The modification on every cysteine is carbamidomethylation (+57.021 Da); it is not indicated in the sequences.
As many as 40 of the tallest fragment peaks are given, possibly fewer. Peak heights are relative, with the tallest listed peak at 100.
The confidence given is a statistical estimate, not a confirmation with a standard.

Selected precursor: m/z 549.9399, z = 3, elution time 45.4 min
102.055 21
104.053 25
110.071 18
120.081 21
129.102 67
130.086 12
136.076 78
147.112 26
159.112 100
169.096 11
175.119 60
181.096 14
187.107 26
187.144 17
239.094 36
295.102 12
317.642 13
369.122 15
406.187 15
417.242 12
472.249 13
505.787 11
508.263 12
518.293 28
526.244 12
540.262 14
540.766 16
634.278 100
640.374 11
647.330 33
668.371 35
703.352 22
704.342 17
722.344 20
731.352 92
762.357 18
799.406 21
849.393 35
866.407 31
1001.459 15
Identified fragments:
| m/z | ion |
|---|---|
| 102.055 | immonium E |
| 104.053 | immonium M |
| 159.112 | a2 |
| 169.096 | b2-H2O |
| 175.119 | y1 |
| 187.107 | b2 |
| 417.242 | y3 |
| 472.249 | b4 |
| 518.293 | y4 |
| 540.262 | y9^2 |
| 540.766 | y9^2 isotope |
| 640.374 | a6 |
| 647.330 | y5 |
| 668.371 | b6 |
| 722.344 | y12-H2O^2 |
| 731.352 | y12^2 |
| 762.357 | y6 |
| 799.406 | b7 |
| 849.393 | y7 |
| 1001.459 | b9 |
Match: SVERPVMSDETIER - 99%
Formula: C67H114N20O26S
Calculated mass: 1646.7934 Da
Error: +2.7 ppm
Matched intensity: 53%
Cleavages seen: 10 of 13
Observed mass: 1646.798 Da

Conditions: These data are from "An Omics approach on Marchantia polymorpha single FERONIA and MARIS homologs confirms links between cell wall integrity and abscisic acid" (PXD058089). The sample is from Marchantia polymorpha. Sample details: run type: fraction series; material: thallus with rhizoids; pooled conditions: Tak-1, Tak-2, Mpfer-1, Mpmri-1; extract: strong cation exchange fractionation; fraction: SCX fraction 8. Protein cleavage by trypsin. Precursors were fragmented using HCD; instrument: Q Exactive Plus.